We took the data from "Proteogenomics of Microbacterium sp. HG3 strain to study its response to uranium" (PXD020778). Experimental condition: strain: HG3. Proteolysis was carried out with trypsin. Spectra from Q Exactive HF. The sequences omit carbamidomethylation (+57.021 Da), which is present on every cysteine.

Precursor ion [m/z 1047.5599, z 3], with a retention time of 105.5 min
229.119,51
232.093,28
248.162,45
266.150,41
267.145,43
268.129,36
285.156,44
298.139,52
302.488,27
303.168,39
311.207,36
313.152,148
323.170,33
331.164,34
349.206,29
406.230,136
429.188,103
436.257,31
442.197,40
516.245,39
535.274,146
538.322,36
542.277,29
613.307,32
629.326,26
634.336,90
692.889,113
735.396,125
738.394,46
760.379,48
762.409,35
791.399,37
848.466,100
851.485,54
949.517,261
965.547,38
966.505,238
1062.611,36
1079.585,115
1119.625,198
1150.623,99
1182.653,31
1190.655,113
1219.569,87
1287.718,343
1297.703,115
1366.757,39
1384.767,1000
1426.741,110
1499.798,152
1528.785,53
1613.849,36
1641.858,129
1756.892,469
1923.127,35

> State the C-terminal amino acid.
That is lysine (K).

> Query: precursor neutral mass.
That works out to 3139.658 Da: (m/z − 1.00728) × 3.

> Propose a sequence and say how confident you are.
GSSVEFALGFSHPVLIDPPAGITLTVEGTTK, 0.99

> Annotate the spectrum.
248.16 (y2 +TK); 349.21 (y3 +T); 406.23 (y4 +G); 535.27 (y5 +E); 634.34 (y6 +V); 735.40 (y7 +T); 848.47 (y8 +L); 949.52 (y9 +T); 1062.61 (y10 +I); 1119.63 (y11 +G); 1190.66 (y12 +A); 1287.72 (y13 +P); 1384.77 (y14 +P); 692.89 (y14^2+); 1499.80 (y15 +D); 232.09 (b3 +GSS); 331.16 (b4 +V); 791.40 (b8); 1219.57 (b12); 1528.79 (b15 +PVL); 1641.86 (b16 +I); 1756.89 (b17 +D); 1366.76 (y14-H2O); 313.15 (b4-H2O); 442.20 (b5-H2O); 303.17 (a4); 229.12 (int(VE)); 266.15 (int(PPA)); 323.17 (int(PPAG)); 429.19 (int(GFSH)); 436.26 (int(PPAGI)); 538.32 (int(PVLID))

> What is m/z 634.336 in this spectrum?
What appears at m/z 634.336 is y6, namely the last 6 residues (VEGTTK), charge 1+.

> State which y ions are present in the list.
y2, y3, y4, y5, y6, y7, y8, y9, y10, y11, y12, y13, y14 and y15.

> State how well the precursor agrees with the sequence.
The error is +4.4 ppm, given a calculated m/z of 1047.5553.